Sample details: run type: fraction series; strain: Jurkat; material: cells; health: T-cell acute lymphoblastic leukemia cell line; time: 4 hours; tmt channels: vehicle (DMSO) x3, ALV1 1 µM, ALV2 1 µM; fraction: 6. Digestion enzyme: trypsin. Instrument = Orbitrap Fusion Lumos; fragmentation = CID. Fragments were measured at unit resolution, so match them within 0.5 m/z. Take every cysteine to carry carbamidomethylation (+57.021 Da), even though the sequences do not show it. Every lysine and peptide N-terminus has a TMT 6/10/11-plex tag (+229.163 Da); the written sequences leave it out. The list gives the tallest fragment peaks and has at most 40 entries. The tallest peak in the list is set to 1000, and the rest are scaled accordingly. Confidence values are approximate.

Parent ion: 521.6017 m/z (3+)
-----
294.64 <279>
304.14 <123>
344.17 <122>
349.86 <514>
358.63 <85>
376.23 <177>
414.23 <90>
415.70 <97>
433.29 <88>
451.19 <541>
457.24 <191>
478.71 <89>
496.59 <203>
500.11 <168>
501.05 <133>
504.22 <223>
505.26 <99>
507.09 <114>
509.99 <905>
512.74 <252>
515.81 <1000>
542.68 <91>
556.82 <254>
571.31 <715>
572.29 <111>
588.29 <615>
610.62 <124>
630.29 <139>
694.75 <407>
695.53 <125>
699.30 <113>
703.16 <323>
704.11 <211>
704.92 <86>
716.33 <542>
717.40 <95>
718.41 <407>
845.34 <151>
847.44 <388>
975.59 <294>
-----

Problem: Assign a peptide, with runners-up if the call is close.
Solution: NLNFEQHFER
P(correct): 0.99

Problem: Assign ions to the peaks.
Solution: {"prec-H2O+++": 515.81, "b3+": 571.31, "y4+": 588.29, "y5+": 716.33, "y3+": 451.19, "b4+": 718.41, "b9++": 694.75, "b5+": 847.44, "b6+": 975.59, "y4++": 294.64, "b7++": 556.82, "y7++": 496.59, "b2+": 457.24, "y6+": 845.34, "b8++": 630.29, "y9++": 610.62, "y2+": 304.14, "b1+": 344.17, "y5-NH3+": 699.30, "b3+ 13C": 572.29, "y5+ 13C": 717.40, "y6-H2O++": 414.23, "y5++": 358.63}

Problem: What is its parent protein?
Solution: AT-rich interactive domain-containing protein 4A (ARID4A, P29374), residues 897 to 906.